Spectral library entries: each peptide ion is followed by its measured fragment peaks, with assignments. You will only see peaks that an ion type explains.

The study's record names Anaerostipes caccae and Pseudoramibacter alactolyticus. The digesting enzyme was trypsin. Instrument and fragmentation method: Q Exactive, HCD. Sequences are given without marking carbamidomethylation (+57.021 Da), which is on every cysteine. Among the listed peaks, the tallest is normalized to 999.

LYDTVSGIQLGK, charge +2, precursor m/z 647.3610
x: 101.071; relInt: 71; ann: Imm-Q
x: 129.102; relInt: 187; ann: y1-18
x: 136.076; relInt: 948; ann: Imm-Y
x: 143.118; relInt: 43; ann: GI-28 internal
x: 147.113; relInt: 71; ann: y1
x: 171.113; relInt: 201; ann: GI internal
x: 186.123; relInt: 46; ann: y2-18
x: 204.134; relInt: 180; ann: y2
x: 217.082; relInt: 112; ann: DT internal
x: 242.150; relInt: 69; ann: IQ internal
x: 249.160; relInt: 999; ann: a2
x: 258.146; relInt: 49; ann: SGI internal
x: 277.156; relInt: 242; ann: b2
x: 279.097; relInt: 122; ann: YD internal
x: 298.140; relInt: 64; ann: DTV-18 internal
x: 299.171; relInt: 69; ann: GIQ internal
x: 316.151; relInt: 43; ann: DTV internal
x: 317.219; relInt: 197; ann: y3
x: 355.233; relInt: 76; ann: IQL internal
x: 362.134; relInt: 79; ann: YDT-18 internal
x: 380.143; relInt: 65; ann: YDT internal
x: 386.205; relInt: 105; ann: SGIQ internal
x: 392.182; relInt: 193; ann: b3
x: 427.266; relInt: 70; ann: y4-18
x: 428.250; relInt: 96; ann: y4-17
x: 445.277; relInt: 155; ann: y4
x: 475.219; relInt: 115; ann: b4-18
x: 493.229; relInt: 84; ann: b4
x: 615.384; relInt: 170; ann: y6
x: 702.416; relInt: 644; ann: y7
x: 801.483; relInt: 242; ann: y8
x: 902.537; relInt: 276; ann: y9
x: 1017.561; relInt: 677; ann: y10
Probability: 90%

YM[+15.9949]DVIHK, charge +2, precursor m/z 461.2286
x: 72.081; relInt: 341; ann: Imm-V
x: 84.081; relInt: 443; ann: Imm-K-17
x: 86.097; relInt: 701; ann: Imm-L/I
x: 88.040; relInt: 79; ann: Imm-D
x: 110.072; relInt: 442; ann: Imm-H
x: 129.102; relInt: 477; ann: y1-18
x: 130.086; relInt: 203; ann: y1-17
x: 136.076; relInt: 999; ann: Imm-Y
x: 147.113; relInt: 245; ann: y1
x: 247.108; relInt: 79; ann: b2-64
x: 266.161; relInt: 89; ann: y2-18
x: 284.172; relInt: 223; ann: y2
x: 311.108; relInt: 46; ann: b2
x: 397.257; relInt: 43; ann: y3
x: 426.135; relInt: 61; ann: b3
x: 429.230; relInt: 69; ann: precursor-64(2+)
x: 611.351; relInt: 161; ann: y5
x: 694.383; relInt: 68; ann: y6-64
x: 758.382; relInt: 85; ann: y6
Probability: 99%